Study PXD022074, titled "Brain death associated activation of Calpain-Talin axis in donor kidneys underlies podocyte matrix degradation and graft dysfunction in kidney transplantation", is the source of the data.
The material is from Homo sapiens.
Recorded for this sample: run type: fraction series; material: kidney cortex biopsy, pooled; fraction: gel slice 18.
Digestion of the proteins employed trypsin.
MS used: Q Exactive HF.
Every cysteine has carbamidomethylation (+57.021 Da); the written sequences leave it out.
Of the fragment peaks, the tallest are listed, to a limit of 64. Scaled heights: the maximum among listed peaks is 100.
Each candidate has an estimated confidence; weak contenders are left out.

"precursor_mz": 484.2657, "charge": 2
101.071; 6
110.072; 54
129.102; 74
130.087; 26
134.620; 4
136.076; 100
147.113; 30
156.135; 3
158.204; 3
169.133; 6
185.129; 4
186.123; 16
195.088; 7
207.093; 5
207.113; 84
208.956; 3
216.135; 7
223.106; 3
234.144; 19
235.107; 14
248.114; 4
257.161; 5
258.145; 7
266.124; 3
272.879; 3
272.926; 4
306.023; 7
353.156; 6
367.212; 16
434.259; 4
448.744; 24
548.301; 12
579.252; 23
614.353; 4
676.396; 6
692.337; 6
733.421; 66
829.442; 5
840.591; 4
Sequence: AYGKNSLSK (0.99)
Elemental formula: C42H70N12O14
Matched intensity: 73%
Backbone bonds with an ion: 7 of 8
Protein's organism: Homo sapiens
Ions assigned:
129.102 → y1-H2O
130.087 → y1-NH3
136.076 → imm(Y)
147.113 → y1
186.123 → internal GK
207.113 → a2
216.135 → y2-H2O
234.144 → y2
235.107 → b2
367.212 → y7(2+)
434.259 → y4
448.744 → y8(2+)
548.301 → y5
676.396 → y6
733.421 → y7
Looks chimeric with: HGASPELQK, 2+, precursor 483.75. Ions: b2 195.088, b3 266.124, b4 353.156, b6 579.252, y5 614.353, b7 692.337, y8 829.442